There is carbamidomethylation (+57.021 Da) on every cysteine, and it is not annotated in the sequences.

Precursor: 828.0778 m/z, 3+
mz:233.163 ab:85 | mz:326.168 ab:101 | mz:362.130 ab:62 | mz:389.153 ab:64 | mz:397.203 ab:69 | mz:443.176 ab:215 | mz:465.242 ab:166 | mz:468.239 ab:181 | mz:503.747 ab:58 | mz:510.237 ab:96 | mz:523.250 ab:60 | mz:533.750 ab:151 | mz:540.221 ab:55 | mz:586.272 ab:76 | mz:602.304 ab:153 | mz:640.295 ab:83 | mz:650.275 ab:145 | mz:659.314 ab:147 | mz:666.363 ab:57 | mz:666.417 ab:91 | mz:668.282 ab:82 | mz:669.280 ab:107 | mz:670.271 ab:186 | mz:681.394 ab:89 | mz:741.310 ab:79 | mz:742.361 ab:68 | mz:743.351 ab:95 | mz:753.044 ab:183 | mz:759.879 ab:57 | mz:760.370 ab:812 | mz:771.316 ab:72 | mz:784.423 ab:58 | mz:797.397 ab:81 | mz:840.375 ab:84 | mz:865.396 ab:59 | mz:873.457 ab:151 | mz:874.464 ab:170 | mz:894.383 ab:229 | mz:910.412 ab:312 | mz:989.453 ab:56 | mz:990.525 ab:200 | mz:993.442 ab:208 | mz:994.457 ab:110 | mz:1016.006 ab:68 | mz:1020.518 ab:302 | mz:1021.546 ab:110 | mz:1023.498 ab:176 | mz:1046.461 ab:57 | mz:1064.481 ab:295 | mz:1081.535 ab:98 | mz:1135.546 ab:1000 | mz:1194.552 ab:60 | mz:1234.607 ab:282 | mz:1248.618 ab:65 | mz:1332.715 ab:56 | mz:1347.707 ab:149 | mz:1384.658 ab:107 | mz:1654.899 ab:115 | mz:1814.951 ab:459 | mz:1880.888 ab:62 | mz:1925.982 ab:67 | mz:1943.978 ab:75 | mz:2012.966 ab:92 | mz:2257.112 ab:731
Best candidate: GPAPESEPEVAAIVDFITGHGNFK (0.99)
PTMs: none
Mass error: -2.4 ppm
Bonds covered: 15 of 23
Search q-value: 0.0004
From protein: Carboxypeptidase A5 (Cpa5, Q8R4H4)
Species: Mus musculus
Observed mass: 2481.212 Da
Peak assignments:
* 326.168 = int(PEV)
* 397.203 = int(PEVA)
* 443.176 = int(PESE)
* 465.242 = y4
* 602.304 = y5
* 640.295 = a7
* 650.275 = b7-H2O
* 659.314 = y6
* 668.282 = b7
* 742.361 = y7-H2O
* 743.351 = y7-NH3
* 753.044 = y21+++
* 760.370 = y7
* 873.457 = y8
* 894.383 = b9
* 993.442 = b10
* 1016.006 = y19++
* 1020.518 = y9
* 1046.461 = b11-H2O
* 1064.481 = b11
* 1135.546 = b12
* 1234.607 = y11
* 1248.618 = b13
* 1347.707 = y12
* 1814.951 = y17
* 1925.982 = y18-H2O
* 1943.978 = y18
* 2257.112 = y21

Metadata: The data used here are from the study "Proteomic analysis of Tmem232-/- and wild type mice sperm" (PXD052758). Organism of origin: Mus musculus. Recorded for this sample: material: sperm from caudal epididymis; time: 8 weeks old; multiplexed genotypes: Tmem232 knockout and wild type. The proteins underwent trypsin digestion. Measured on timsTOF Pro. Fragment m/z values are singly charged equivalents where a charge could be assigned, and as recorded otherwise.